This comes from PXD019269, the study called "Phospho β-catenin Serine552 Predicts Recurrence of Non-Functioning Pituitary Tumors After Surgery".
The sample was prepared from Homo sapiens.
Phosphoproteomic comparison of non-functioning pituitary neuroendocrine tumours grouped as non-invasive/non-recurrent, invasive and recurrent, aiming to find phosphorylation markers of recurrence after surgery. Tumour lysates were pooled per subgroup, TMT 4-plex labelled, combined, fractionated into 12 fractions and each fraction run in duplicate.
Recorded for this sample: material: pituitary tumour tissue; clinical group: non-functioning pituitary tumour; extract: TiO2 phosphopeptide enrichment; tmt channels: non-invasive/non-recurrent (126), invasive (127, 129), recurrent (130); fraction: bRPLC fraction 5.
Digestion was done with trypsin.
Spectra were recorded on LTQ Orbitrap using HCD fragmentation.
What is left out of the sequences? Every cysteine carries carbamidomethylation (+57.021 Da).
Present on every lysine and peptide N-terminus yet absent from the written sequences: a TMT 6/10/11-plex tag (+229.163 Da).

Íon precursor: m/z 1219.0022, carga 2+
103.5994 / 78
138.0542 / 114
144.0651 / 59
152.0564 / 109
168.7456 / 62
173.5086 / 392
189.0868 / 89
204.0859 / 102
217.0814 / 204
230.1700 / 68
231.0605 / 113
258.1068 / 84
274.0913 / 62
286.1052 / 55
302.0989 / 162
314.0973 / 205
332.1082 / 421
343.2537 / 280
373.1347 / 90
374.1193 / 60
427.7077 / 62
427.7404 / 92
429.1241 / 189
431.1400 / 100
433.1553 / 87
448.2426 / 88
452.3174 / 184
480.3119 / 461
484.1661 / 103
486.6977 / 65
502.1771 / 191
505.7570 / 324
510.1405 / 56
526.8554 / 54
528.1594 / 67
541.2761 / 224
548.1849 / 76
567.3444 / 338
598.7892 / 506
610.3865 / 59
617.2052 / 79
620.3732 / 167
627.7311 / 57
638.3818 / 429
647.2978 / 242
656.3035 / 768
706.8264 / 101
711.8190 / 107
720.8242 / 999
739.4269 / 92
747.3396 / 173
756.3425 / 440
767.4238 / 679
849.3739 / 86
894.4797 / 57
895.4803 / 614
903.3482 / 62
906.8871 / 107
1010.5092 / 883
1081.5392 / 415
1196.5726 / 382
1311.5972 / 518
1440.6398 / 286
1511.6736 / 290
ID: LHSAEQDADDEAADDTDDTSS [0.99]
Formula: C92[13C]4H146N25[15N]O48; Calculated monoisotopic mass: 2435.9887 Da; Mass error: +0.5 ppm; Explained intensity: 75%; Bond coverage: 14 of 20; Protein match: (E3-independent) E2 ubiquitin-conjugating enzyme (UBE2O, Q9C0C9); Species: Homo sapiens; Precursor neutral mass: 2435.990 Da; Termini: one end was not made by the enzyme
Fragment matches:
343.25: b1
480.31: b2
567.34: b3
638.38: b4
767.42: b5
895.48: b6
1010.51: b7
1081.54: b8
1196.57: b9
1311.60: b10
656.30: b10^2+
1440.64: b11
720.82: b11^2+
1511.67: b12
756.34: b12^2+
849.37: b14^2+
906.89: b15^2+
620.37: b4-H2O
647.30: b10-H2O^2+
711.82: b11-H2O^2+
747.34: b12-H2O^2+
452.32: a2
610.39: a4
739.43: a5
189.09: int(TS)
217.08: int(DT)
231.06: int(DD)
258.11: int(EQ)
302.10: int(DAD)
314.10: int(DDT-H2O)
332.11: int(DDT)
373.13: int(EQD)
431.14: int(ADDE)
433.16: int(TDDT)
230.17: tag ion